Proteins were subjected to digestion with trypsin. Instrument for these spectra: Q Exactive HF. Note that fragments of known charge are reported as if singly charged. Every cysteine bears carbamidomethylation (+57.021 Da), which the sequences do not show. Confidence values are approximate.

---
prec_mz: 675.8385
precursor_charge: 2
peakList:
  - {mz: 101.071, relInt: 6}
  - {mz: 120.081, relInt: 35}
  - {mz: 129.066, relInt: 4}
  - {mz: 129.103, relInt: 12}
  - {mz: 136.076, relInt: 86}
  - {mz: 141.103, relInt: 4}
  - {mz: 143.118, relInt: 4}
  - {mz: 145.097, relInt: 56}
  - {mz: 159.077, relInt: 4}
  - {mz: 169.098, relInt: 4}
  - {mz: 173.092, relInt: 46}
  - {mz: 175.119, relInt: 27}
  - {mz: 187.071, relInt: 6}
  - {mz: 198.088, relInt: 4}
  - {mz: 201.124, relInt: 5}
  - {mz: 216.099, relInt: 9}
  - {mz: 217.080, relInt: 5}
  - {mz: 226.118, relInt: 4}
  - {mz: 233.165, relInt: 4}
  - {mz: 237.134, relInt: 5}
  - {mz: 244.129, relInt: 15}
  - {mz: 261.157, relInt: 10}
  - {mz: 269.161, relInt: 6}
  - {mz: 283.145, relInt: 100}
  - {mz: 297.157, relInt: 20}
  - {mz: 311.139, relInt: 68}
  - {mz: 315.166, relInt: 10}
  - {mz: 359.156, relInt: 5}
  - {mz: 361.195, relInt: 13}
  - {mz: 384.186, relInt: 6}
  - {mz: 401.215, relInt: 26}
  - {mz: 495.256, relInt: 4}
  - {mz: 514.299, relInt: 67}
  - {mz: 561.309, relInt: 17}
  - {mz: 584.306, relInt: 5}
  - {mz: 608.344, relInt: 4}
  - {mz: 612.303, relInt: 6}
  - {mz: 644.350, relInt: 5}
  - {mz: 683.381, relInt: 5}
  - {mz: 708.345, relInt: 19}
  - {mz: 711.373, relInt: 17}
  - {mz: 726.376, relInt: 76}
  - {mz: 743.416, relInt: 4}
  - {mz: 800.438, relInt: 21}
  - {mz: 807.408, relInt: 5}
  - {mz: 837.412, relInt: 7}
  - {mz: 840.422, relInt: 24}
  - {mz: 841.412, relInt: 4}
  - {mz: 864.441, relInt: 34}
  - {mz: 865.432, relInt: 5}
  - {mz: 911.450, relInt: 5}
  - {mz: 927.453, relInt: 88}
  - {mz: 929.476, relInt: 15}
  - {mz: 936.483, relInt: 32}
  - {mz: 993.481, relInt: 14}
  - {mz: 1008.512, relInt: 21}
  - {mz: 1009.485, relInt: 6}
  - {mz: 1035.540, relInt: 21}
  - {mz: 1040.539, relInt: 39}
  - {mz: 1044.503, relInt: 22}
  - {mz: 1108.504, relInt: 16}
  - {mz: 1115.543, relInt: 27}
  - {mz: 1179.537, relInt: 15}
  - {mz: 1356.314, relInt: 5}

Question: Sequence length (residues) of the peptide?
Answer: Residues: 11.

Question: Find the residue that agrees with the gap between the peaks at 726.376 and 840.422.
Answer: The step is 114.046; asparagine (N) has residue mass 114.043 and matches it.

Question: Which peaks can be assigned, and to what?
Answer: a2 283.145 | y8 927.453 | immonium Y 136.076 | y6 726.376 | b2 311.139 | y4 514.299 | y9 1040.539 | immonium F 120.081 | y1 175.119 | y3 401.215 | y7 840.422 | y5^2 315.166 | y5-NH3 612.303 | y3-NH3 384.186 | internal IS 201.124

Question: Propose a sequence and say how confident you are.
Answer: YFISNPDLPER (confidence 0.99)

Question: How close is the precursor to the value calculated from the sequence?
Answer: We calculate m/z 675.8381, so the error is +0.7 ppm.

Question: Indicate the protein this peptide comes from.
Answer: NADH:flavin oxidoreductase/NADH oxidase N-terminal domain-containing protein (BJF96_g9426, A0AA45AHJ8), residues 363 to 373; number of other genes with the same peptide: 1.